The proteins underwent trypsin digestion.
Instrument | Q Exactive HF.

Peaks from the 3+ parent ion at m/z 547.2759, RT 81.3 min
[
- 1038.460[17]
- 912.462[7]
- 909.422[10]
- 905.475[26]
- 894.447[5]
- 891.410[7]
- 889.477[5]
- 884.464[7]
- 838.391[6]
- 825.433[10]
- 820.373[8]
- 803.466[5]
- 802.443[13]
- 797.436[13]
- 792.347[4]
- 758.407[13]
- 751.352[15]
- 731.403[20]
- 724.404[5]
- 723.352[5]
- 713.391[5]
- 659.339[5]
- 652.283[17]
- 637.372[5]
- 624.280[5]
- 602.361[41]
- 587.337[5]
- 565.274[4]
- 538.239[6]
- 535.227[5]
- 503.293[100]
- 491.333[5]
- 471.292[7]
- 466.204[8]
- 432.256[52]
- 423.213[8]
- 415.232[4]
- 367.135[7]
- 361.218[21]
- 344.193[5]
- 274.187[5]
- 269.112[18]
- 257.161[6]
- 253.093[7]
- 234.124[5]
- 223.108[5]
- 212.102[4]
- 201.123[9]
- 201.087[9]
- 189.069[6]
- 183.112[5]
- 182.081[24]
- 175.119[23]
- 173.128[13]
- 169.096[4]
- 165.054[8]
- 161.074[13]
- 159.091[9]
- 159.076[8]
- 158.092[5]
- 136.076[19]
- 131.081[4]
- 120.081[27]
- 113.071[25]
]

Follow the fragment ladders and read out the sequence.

The precursor at m/z 547.2759, charge 3+, has a neutral mass of 1638.806 Da.

y fragments, read from the C-terminus, starting with one water and one proton (19.018):
y1 175.119: +156.101 = R
y2 274.187: +99.068 = V
y3 361.218: +87.031 = S
y4 432.256: +71.038 = A
y5 503.293: +71.037 = A
y6 602.361: +99.068 = V
y7 731.403: +129.042 = E
y8 802.443: +71.040 = A
y9 889.477: +87.034 = S
Last y -> MH+ (whole peptide): 750.34 = an unread stretch

With a proton (1.007) as the starting point, the b ladder from the N-terminus reads:
b? 423.213: +422.206 = an unread stretch
b? 538.239: +115.026 = D
b? 652.283: +114.044 = N
b? 751.352: +99.069 = V
b? 838.391: +87.039 = S
b? 909.422: +71.031 = A
b? 1038.460: +129.038 = E

Together the steps give <gap 422.206>DNVSAEVAASVR, with each open stretch written as its mass.

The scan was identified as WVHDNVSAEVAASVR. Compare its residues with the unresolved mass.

WVH accounts for the 422.206 gap (calc. 422.207).
Whole peptide: calculated 1638.811 Da, measured 1638.806.

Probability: 99%
Marked peaks:
| m/z | ion |
|---|---|
| 175.119 | y1 |
| 274.187 | y2 |
| 361.218 | y3 |
| 432.256 | y4 |
| 503.293 | y5 |
| 602.361 | y6 |
| 731.403 | y7 |
| 802.443 | y8 |
| 889.477 | y9 |
| 423.213 | b3 |
| 538.239 | b4 |
| 652.283 | b5 |
| 751.352 | b6 |
| 838.391 | b7 |
| 909.422 | b8 |
| 1038.460 | b9 |
| 158.092 | y1-17 |
| 257.161 | y2-17 |
| 344.193 | y3-17 |
| 415.232 | y4-17 |
| 713.391 | y7-18 |
| 820.373 | b7-18 |
| 891.410 | b8-18 |
| 723.352 | a6 |
| 131.081 | internal SA-28 |
| 159.076 | internal SA |
| 201.087 | internal AE |
| 253.093 | internal HD |
| 367.135 | internal HDN |
| 466.204 | internal VHDN |
| 159.091 | Imm-W |